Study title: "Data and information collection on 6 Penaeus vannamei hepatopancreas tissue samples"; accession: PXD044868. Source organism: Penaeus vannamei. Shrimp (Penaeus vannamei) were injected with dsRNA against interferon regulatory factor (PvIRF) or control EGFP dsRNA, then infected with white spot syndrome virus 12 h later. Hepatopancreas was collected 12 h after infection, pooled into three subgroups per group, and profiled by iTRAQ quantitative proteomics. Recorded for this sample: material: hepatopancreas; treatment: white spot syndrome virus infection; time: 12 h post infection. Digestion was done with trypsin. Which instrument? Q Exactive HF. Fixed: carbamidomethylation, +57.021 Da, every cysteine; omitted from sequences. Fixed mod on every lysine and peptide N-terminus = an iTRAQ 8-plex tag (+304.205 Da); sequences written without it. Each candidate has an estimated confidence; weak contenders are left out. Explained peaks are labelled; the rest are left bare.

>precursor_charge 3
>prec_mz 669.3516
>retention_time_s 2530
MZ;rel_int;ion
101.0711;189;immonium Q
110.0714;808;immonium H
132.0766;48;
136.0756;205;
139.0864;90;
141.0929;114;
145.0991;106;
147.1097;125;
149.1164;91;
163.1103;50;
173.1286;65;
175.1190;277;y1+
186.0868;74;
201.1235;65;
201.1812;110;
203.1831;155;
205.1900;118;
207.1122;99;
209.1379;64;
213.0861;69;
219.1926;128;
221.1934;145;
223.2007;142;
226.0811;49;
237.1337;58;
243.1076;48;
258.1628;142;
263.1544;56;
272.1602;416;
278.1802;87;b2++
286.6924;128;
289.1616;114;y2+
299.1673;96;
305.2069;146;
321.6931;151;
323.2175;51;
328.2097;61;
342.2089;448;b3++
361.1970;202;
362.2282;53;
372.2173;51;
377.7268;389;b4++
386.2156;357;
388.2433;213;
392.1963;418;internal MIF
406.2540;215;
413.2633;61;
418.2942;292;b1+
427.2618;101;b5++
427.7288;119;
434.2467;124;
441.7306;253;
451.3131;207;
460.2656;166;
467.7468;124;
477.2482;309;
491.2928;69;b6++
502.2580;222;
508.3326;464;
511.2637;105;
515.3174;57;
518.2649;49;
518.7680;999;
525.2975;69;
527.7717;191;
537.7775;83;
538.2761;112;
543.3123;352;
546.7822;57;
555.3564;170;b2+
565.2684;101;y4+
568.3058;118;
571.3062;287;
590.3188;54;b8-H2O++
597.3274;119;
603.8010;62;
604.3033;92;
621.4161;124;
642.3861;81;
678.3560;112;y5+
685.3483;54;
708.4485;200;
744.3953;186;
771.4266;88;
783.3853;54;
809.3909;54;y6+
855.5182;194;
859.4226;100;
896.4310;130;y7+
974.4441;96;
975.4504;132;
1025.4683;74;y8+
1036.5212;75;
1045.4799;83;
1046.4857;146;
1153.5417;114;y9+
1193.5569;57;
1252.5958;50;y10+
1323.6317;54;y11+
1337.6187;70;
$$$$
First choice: IHQAVQESMIFENR 0.99
Modified residues: only the fixed ones
Formula: C80[13C]7H140N25[15N]O26S
Monoisotopic mass: 2005.0358 Da
Error: -1.4 ppm
Explained intensity: 27%
Source protein: Alpha-actinin, sarcomeric (C7M84_009022, A0A3R7SS49)
Stretches of unproven order: F11-E12
Probably co-isolated: THVEYSANQGSFADDFHVWR, charge 4, m/z 668.32; its peaks: 361.1970 (y2+); 460.2656 (y3+); 597.3274 (y4+); 642.3861 (b3+); 744.3953 (y5+); 771.4266 (b4+); 859.4226 (y6+); 974.4441 (y7+); 1045.4799 (y8+)